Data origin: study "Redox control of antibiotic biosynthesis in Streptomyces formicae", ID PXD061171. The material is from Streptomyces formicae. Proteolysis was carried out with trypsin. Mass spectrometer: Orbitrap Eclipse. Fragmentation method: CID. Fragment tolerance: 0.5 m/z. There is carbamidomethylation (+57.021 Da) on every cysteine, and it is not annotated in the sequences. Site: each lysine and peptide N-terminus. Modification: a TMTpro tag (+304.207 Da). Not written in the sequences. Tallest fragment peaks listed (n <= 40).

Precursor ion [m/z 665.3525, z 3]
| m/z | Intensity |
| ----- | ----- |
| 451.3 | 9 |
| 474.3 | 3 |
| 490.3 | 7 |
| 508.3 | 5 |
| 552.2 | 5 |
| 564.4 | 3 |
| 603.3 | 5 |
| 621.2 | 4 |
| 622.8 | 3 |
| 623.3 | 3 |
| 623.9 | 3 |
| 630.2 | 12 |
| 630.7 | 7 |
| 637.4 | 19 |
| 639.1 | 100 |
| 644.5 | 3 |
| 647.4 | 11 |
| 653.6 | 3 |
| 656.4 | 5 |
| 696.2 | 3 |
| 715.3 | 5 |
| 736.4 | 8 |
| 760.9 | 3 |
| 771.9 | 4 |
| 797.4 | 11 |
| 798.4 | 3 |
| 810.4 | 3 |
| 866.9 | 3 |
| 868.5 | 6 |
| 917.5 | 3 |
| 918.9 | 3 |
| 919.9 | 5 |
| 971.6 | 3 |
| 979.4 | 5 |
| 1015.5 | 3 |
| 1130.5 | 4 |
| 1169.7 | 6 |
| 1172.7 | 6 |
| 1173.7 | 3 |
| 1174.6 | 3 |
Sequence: GGAFVQDFAGHEVISR [99%]
Modifications: only the fixed ones; Molecular formula: C83[13C]7H137N23[15N]2O26; Protein match: Secreted protein (KY5_3374c, A0A291Q9U0); Protein positions: 276-291; Taxon: Streptomyces formicae; Observed mass: 1993.036 Da; Order not fixed by the main ion series: G1-A3, G10-H11, S15-R16
Annotation:
474.3  y4
490.3  b3
508.3  y9^2
603.3  y5
630.2  y11^2
637.4  b4
736.4  b5
760.9  b12^2
797.4  y7
798.4  y7+i
810.4  b13^2
866.9  b14^2
868.5  y8
979.4  b7
1015.5  y9
1130.5  y10